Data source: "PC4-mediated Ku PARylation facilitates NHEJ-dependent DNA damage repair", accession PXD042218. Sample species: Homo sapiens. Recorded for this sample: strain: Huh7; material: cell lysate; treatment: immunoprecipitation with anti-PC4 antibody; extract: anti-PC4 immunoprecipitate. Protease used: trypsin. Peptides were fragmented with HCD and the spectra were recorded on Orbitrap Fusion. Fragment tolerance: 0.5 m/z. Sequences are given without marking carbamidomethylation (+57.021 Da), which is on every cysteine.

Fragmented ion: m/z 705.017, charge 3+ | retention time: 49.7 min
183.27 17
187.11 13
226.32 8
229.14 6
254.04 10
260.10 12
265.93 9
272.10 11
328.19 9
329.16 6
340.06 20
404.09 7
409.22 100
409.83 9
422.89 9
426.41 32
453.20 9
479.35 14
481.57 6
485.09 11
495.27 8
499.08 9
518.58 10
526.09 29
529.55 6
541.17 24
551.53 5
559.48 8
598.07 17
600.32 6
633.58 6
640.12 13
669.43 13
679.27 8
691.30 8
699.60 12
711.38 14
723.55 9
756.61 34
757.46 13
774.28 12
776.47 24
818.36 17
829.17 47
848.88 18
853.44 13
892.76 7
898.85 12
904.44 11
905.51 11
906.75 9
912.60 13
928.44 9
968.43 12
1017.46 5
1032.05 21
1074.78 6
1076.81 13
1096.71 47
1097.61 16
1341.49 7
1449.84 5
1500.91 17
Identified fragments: y8++ 409.22, y9 904.44, y9++ 453.20, y10 1017.46, y11 1074.78, y14++ 679.27, b2 226.32, b8 756.61, b9 853.44, b10 968.43, b10++ 485.09, b12 1096.71, y5-NH3 559.48, b14-H2O++ 640.12, b8 M+1 757.46, b12 M+1 1097.61
Assignment: KPGDASSLPDAGLSPGSQVDSK
Posterior probability: 90%
Modifications: none
Elemental formula: C88H145N25O35
Calculated mass: 2112.0335 Da
From protein: Unconventional myosin-IXb (MYO9B, Q13459)
Observed mass: 2112.029 Da
Order not shown by the fragments: K1-P2, G3-L8, P15-K22